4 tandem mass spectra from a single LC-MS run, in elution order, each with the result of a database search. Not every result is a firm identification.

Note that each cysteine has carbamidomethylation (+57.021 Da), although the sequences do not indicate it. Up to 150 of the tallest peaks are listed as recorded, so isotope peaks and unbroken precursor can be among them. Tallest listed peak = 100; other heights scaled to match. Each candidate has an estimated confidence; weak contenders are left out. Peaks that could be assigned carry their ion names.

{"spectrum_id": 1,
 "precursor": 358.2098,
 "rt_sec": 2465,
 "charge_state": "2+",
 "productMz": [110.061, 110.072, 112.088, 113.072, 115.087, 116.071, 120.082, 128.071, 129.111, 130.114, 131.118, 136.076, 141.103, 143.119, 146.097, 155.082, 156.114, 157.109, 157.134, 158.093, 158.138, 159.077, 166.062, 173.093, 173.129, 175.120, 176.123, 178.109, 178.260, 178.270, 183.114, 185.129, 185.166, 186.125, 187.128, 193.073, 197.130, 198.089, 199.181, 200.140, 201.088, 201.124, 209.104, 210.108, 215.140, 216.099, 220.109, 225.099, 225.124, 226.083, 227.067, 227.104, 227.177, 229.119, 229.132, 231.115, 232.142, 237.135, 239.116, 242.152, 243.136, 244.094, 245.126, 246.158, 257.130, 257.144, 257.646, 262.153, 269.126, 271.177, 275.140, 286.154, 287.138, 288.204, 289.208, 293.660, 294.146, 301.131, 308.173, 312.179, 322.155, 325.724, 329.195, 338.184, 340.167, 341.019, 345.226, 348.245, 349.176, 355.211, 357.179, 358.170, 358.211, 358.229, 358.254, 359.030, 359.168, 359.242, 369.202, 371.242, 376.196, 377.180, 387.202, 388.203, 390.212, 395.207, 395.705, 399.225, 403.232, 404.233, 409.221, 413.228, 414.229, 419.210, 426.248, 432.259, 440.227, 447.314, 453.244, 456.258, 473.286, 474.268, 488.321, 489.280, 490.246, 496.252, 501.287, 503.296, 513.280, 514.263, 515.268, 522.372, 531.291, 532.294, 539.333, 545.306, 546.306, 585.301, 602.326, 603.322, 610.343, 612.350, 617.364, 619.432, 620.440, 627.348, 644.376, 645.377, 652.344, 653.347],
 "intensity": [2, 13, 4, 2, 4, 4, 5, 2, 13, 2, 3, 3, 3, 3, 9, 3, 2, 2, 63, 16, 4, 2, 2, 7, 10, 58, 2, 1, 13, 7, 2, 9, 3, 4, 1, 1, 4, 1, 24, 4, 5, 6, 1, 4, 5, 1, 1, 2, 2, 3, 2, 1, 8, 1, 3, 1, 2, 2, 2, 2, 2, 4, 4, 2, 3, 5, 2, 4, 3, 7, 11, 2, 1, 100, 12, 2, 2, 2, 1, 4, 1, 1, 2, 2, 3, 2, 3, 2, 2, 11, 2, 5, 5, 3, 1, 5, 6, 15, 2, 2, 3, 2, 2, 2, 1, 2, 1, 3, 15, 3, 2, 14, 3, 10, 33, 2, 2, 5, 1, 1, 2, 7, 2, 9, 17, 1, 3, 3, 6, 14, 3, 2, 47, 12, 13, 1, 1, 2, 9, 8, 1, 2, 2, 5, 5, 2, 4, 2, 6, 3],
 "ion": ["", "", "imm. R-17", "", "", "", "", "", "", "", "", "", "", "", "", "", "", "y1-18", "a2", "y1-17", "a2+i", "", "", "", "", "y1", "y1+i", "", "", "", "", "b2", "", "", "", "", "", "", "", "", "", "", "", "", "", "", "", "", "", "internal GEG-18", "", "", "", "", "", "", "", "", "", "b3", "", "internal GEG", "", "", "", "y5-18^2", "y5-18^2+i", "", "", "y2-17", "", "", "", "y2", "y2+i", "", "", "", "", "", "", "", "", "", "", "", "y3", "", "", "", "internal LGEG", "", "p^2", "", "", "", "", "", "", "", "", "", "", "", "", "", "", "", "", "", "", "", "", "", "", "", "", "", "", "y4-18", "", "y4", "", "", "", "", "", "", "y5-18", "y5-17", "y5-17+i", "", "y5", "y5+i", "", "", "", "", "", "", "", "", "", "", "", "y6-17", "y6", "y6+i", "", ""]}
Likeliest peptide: ALGEGLR
Match probability: 0.90

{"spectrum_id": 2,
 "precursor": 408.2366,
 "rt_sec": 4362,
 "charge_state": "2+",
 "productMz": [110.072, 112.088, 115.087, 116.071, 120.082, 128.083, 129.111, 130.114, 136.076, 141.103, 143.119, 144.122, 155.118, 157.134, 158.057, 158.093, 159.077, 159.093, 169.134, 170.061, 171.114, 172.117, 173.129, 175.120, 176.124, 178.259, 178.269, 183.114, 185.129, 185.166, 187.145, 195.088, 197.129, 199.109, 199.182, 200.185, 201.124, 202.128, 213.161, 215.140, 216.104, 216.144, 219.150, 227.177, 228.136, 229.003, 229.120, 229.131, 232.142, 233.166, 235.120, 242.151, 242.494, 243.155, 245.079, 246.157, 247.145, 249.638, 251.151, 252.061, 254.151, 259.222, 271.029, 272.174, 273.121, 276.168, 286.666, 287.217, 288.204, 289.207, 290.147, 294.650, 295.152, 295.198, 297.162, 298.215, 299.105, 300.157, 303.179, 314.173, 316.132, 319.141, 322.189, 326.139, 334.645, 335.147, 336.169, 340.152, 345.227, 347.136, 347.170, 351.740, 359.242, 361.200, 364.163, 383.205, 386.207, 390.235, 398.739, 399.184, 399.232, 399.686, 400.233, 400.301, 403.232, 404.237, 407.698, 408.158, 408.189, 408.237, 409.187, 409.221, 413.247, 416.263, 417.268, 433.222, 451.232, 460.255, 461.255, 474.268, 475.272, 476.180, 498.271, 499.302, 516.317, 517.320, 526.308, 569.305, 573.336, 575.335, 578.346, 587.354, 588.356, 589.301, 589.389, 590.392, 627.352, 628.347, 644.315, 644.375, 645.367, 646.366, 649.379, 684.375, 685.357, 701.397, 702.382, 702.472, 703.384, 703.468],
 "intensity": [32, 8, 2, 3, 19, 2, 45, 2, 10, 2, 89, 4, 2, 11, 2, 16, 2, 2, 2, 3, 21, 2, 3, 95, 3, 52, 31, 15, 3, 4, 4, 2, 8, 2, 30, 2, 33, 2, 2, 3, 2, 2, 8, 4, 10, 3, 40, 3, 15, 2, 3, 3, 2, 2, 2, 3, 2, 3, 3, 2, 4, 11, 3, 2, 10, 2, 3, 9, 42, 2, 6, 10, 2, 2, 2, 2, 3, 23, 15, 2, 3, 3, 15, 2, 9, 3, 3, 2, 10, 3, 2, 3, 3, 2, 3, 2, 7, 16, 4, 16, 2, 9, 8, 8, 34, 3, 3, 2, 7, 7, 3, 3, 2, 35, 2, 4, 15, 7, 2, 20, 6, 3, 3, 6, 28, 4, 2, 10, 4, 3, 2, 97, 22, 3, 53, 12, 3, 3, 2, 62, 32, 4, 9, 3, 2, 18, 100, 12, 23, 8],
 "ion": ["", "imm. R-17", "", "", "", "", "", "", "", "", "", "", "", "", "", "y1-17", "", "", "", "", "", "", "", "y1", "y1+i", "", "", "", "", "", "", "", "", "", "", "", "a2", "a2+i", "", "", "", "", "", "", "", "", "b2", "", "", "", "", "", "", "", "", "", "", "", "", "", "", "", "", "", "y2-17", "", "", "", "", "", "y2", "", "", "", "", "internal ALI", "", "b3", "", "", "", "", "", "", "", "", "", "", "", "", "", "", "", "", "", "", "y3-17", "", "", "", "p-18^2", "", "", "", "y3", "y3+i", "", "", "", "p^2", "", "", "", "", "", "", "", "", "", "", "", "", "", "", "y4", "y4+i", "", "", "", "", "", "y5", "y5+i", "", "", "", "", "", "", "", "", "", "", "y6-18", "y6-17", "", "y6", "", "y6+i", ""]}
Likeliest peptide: IDALIDR
Match probability: 0.90

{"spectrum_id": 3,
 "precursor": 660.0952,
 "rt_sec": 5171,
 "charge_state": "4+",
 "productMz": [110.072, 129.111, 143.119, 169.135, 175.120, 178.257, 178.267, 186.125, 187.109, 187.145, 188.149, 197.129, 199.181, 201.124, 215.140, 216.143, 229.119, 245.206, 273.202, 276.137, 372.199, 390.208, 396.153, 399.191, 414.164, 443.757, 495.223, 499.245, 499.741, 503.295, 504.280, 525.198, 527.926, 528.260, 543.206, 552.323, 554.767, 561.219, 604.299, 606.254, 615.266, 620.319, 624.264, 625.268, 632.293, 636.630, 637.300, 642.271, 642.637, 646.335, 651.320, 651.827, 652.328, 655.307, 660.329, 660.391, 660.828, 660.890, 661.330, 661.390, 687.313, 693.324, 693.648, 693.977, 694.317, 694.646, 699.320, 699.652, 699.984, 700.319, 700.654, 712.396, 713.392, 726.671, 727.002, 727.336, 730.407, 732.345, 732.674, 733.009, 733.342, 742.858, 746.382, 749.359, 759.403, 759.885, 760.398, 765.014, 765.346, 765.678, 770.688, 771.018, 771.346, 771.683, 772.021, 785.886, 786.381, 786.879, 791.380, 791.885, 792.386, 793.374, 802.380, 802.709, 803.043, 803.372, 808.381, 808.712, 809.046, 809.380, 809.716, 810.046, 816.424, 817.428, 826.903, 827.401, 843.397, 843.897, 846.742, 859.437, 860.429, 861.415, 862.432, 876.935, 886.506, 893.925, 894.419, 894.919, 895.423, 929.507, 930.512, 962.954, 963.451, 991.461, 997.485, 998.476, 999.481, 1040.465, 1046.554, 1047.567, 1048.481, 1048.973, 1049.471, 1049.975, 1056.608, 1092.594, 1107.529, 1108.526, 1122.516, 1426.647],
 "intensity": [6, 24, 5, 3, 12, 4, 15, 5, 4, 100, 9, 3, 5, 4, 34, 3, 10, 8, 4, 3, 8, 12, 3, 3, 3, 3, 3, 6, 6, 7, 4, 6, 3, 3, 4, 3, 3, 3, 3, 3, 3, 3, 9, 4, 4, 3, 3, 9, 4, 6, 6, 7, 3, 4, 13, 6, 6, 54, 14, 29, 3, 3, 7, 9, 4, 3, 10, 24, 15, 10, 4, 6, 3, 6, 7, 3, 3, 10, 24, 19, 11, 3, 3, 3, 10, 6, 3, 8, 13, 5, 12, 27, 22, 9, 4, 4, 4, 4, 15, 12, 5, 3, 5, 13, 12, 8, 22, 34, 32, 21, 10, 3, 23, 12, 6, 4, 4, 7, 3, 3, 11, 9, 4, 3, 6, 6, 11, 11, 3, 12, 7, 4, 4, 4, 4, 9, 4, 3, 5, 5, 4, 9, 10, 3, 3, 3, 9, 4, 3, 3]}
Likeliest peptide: not identified

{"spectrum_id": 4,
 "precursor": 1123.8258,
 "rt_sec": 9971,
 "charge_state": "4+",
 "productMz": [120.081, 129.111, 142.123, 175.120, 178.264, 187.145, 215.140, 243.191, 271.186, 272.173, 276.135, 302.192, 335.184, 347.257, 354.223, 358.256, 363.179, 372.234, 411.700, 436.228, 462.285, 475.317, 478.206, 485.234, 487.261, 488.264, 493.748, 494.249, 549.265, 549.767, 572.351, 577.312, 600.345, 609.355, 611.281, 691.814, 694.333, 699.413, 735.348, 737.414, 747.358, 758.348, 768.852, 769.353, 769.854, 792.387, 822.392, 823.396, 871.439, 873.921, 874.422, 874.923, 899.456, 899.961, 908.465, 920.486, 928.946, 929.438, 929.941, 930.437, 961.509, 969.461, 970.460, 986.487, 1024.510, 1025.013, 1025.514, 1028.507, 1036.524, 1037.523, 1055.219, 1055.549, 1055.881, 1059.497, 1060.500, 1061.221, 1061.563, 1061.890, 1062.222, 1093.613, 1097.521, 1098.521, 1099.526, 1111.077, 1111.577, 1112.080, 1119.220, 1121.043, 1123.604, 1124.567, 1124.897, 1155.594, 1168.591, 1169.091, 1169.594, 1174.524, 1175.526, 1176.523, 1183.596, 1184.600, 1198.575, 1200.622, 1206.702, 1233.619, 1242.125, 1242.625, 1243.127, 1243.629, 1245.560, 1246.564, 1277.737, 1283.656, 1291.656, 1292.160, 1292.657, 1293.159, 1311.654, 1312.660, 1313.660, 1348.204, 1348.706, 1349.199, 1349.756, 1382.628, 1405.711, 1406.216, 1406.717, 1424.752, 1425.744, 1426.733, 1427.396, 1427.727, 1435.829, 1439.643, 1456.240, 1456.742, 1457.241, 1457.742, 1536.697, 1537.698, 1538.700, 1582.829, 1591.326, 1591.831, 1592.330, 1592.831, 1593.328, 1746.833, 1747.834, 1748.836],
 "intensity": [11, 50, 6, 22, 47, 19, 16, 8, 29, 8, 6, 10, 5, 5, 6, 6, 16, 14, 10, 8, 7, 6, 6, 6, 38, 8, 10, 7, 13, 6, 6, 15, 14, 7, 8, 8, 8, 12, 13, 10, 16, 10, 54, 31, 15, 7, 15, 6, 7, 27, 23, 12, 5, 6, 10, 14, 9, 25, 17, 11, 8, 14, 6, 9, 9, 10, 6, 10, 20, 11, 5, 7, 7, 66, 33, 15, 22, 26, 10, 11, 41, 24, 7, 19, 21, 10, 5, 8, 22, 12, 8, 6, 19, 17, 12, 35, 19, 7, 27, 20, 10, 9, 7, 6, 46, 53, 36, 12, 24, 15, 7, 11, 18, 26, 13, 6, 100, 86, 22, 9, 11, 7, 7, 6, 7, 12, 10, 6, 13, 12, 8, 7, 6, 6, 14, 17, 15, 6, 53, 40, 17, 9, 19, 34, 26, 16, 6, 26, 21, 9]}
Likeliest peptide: no confident match

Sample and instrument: This sample is of Rhizobium etli CFN 42 origin. Sample conditions: strain: CFN42; material: bacteroids from root nodules; setting: symbiosis with Phaseolus vulgaris; time: 18 days post-inoculation. For digestion, trypsin was used. Spectra were acquired by HCD fragmentation; the instrument was LTQ.